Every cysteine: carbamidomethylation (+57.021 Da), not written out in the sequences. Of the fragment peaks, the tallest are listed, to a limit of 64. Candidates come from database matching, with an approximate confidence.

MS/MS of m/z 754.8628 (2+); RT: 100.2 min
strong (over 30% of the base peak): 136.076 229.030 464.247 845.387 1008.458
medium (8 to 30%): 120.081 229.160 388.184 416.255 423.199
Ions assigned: 416.255 -> y4, 845.387 -> y8, 423.199 -> y8++, 1008.458 -> y9, 388.184 -> b3, 136.076 -> immonium Y
Interpretation: (pyro)-QLYIYPGCDAGIR (confidence 90%)
Modifications: cyclisation to pyroglutamate on the N-terminus; Elemental formula: C68H101N17O20S; Error: -1.3 ppm; Matched intensity: 61%; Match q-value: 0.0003; Residues the ladder does not order: Q1-Y3, P6-D9, A10-R13

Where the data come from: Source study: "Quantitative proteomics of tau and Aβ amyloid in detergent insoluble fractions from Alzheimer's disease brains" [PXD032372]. Sampled organism(s): Homo sapiens. The sample: material: frontal cortex; clinical group: Alzheimer's disease. Proteolytic enzyme: trypsin. The instrument was Orbitrap Eclipse, and the fragmentation method was HCD.